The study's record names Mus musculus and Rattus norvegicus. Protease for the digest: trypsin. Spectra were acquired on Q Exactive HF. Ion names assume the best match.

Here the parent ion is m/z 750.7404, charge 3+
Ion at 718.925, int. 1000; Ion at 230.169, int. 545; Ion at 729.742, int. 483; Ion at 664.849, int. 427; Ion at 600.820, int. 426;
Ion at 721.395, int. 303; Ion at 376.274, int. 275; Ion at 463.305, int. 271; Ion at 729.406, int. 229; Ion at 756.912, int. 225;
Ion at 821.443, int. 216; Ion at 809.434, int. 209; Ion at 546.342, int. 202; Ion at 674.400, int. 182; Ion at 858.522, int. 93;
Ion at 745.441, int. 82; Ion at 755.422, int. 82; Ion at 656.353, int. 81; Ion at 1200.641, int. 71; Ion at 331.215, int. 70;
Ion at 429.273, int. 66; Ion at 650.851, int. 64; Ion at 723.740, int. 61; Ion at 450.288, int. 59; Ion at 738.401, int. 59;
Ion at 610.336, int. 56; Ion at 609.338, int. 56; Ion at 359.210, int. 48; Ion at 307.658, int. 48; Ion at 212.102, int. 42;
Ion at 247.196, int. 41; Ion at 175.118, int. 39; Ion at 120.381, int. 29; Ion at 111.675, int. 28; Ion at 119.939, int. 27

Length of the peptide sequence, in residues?
16 residues long.

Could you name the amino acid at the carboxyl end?
That is lysine (K).

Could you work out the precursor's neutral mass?
(m/z − 1.00728) × 3 = 2249.199 Da.

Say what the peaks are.
230.169 cleaved tag, 331.215 a(1), 359.210 b(1), 376.274 y(1), 463.305 y(2), 546.342 y(3)-CH4SO, 600.820 b(9)++, 610.336 y(3), 656.353 b(4)-NH3, 664.849 b(10)++, 674.400 y(4)-CH4SO, 721.395 b(11)++, 729.406 prec-CH4SO+++, 729.742 prec-CH4SO+++ isotope, 738.401 y(4), 745.441 y(5)-CH4SO, 755.422 b(5)-NH3, 756.912 b(12)++, 809.434 y(5), 858.522 y(6)-CH4SO, 1200.641 b(9)

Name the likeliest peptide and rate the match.
#1 [+229.1629]-ERGTVLAEDQLAQM[+15.9949]SK[+229.1629]	near certain, 99%

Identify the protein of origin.
Vacuolar-sorting protein SNF8 (Snf8, Q9CZ28, Mus musculus), residues 23 to 38 (not unique: other genes encoding it, 1).

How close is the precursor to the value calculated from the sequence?
The m/z should be 750.7437 in theory, so the error is -4.3 ppm.

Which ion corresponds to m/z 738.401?
What appears at m/z 738.401 is y(4), namely the last 4 residues (QMSK), charge 1+.